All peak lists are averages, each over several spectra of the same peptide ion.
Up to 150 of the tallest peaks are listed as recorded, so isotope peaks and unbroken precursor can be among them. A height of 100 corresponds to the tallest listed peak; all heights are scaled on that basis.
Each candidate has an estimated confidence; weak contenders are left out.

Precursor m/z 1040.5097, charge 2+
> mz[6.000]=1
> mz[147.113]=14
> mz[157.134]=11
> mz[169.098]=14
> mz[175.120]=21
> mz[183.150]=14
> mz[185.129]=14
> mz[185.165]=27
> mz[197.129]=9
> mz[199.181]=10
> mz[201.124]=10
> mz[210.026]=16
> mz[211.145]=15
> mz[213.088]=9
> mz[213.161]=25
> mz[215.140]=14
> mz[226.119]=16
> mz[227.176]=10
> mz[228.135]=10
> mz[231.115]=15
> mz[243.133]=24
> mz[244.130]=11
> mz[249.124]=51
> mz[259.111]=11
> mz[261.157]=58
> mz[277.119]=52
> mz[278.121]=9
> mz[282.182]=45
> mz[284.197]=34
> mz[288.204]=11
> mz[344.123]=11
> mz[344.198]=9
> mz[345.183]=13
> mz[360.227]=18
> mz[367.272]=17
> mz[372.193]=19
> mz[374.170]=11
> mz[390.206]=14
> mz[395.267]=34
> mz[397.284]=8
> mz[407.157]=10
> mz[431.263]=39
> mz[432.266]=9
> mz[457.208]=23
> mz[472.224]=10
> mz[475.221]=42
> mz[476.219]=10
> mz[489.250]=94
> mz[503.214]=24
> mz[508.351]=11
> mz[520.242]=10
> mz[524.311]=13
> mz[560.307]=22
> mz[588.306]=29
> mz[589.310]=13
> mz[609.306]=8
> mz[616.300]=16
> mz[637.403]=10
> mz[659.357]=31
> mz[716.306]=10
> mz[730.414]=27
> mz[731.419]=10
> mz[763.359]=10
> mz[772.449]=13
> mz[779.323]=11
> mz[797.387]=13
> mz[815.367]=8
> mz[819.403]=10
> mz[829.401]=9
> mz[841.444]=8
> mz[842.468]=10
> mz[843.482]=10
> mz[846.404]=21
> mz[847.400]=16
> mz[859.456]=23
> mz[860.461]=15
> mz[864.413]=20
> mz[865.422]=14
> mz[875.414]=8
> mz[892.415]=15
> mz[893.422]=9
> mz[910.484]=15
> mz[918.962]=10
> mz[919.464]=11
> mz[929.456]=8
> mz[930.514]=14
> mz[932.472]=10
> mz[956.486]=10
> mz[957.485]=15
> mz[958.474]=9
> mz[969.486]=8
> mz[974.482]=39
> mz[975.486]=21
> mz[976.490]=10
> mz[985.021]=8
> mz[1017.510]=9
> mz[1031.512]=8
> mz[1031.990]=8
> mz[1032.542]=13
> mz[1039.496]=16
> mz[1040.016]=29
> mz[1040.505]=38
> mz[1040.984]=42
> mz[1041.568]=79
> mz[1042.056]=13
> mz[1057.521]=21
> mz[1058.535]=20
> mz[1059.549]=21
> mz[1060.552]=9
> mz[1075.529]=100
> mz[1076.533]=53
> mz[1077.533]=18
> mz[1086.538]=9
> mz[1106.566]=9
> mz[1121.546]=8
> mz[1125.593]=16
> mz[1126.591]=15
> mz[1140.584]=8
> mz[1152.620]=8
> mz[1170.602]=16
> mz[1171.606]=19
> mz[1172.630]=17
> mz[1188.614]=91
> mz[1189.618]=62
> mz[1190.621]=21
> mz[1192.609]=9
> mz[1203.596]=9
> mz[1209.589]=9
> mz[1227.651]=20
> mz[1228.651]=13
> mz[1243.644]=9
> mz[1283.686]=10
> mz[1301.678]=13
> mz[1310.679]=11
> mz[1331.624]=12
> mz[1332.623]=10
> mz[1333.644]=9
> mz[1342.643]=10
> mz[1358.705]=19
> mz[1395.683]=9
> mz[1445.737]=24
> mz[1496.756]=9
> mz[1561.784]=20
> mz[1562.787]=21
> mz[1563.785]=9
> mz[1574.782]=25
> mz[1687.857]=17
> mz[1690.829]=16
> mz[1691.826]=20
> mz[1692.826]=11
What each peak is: 147.11 y1 | 261.16 y2 | 360.23 y3 | 431.26 y4 | 560.31 y5 | 730.41 y7 | 859.46 y8 | 974.48 y9 | 1075.53 y10 | 1188.61 y11 | 259.11 b2 | 372.19 b3 | 779.32 b6 | 892.42 b7 | 244.13 y2-NH3 | 841.44 y8-H2O | 1057.52 y10-H2O | 1170.60 y11-H2O | 1283.69 y12-H2O | 1561.78 y14-H2O | 1690.83 y15-H2O | 1691.83 y15-NH3 | 846.40 y15-NH3(2+) | 231.12 a2 | 344.20 a3 | 864.41 a7 | 1031.51 parent-H2O(2+) | 1031.99 parent-NH3(2+) | 1040.51 parent(2+) | 390.21 internal FLE | 432.27 y4 M+1 | 731.42 y7 M+1 | 860.46 y8 M+1 | 865.42 a7 M+1 | 893.42 b7 M+1 | 975.49 y9 M+1 | 976.49 y9 M+2 | 1058.54 y10-H2O M+1 | 1059.55 y10-H2O M+2 | 1060.55 y10-H2O M+3 | 1076.53 y10 M+1 | 1077.53 y10 M+2 | 1171.61 y11-H2O M+1 | 1189.62 y11 M+1 | 1190.62 y11 M+2 | 1562.79 y14-H2O M+1 | 1563.79 y14-H2O M+2 | 1692.83 y15-NH3 M+1
Top candidate: E[Glu->pyro-Glu]FLEN[Deamidated]YLLTDEGLEAVNK
Est. probability: 0.99
Modified residues: cyclisation to pyroglutamate on E1 and deamidation on N5; Explained intensity: 39%; Cleavages seen: 13 of 17; Order not shown by the fragments: E1-F2, E4-Y6, G12-L13

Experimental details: Sampled organism(s): Escherichia coli. Ion dissociation was performed by HCD.